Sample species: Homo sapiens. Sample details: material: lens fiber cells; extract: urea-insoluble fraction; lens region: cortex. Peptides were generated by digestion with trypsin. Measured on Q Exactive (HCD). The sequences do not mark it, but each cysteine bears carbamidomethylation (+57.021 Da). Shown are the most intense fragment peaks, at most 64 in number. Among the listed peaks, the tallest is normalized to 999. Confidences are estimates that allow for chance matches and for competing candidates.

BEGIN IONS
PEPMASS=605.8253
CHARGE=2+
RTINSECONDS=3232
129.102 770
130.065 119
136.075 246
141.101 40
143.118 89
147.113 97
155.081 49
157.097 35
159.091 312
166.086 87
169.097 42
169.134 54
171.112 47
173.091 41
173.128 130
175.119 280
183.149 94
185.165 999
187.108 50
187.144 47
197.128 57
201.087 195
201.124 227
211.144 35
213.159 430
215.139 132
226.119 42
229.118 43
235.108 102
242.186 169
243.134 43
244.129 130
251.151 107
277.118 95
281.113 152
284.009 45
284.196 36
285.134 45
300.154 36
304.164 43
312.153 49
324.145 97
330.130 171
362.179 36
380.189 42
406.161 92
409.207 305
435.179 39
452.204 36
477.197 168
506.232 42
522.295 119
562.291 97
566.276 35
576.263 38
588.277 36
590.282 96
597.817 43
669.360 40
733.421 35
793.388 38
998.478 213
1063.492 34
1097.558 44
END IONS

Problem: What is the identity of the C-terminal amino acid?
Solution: F, that is, phenylalanine.

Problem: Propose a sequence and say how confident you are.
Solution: IVAEEFLKN(deam)F, 0.99

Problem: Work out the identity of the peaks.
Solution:
mz,ion
166.09,y1
281.11,y2
409.21,y3
522.30,y4
669.36,y5
998.48,y8
1097.56,y9
213.16,b2
284.20,b3
185.17,a2
300.15,internal VAE
330.13,internal AEE
406.16,internal EEF
477.20,internal AEEF

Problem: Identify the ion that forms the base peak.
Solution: The peak at m/z 185.165 is a2: the first 2 residues (IV), charge 1+, minus CO.